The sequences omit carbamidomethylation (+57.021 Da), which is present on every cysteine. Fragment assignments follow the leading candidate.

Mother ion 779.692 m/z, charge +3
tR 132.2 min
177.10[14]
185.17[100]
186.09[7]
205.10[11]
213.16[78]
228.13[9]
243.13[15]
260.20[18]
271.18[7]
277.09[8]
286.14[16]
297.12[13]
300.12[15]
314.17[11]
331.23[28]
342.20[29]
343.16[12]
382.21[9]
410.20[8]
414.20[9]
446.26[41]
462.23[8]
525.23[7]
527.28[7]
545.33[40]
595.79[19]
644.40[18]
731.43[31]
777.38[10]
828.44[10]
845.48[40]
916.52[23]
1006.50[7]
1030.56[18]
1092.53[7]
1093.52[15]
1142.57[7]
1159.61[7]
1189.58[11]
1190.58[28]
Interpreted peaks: nothing assigned
Peptide: not identified
Observed mass: 2336.054 Da

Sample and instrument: Organisms in this study: Caenorhabditis elegans and Homo sapiens. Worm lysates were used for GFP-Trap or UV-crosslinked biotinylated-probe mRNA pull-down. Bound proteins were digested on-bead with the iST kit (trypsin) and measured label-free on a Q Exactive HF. The protease here was trypsin. MS instrument: Q Exactive HF | fragmentation: HCD.